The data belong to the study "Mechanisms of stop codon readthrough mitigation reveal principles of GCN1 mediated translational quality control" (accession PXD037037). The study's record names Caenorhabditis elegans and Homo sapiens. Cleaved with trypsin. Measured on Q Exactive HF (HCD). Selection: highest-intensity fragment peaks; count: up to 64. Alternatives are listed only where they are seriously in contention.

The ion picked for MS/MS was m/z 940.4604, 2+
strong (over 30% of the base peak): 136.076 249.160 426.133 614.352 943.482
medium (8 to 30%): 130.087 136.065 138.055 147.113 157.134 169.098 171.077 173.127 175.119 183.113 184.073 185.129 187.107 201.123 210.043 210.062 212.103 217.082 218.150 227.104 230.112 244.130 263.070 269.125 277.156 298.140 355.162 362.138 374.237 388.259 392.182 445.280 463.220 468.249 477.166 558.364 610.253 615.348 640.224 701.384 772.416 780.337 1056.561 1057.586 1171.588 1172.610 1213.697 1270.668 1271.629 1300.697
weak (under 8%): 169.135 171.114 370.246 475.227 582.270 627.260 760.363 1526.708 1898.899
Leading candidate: AIYDM(ox)VDIGNASPEQLK
P(correct): 0.99
Monoisotopic mass: 1878.9033 Da
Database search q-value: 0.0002
Source protein: MRH domain-containing protein (CELE_F48E8.4, Q09396)
Protein positions: 560-576
Order not fixed by the main ion series: A1-I2, Y3-D4, G9-N10, P13-E14, Q15-L16
Annotation:
136.076 → Imm-Y
614.352 → y5
943.482 → y9
249.160 → int IY-CO
426.133 → int YDM(ox)
147.113 → y1
185.129 → b2
1171.588 → y11
263.070 → int DM(ox)
157.134 → a2
362.138 → int DM(ox)V
1056.561 → y10
355.162 → int PEQ
701.384 → y6
1270.668 → y12
130.087 → y1-NH3
392.182 → int IYD
468.249 → int PEQL
277.156 → int IY
388.259 → y3
477.166 → int DM(ox)VD
772.416 → y7
463.220 → b4
227.104 → int PE
610.253 → b5
171.114 → int IG
370.246 → y3-H2O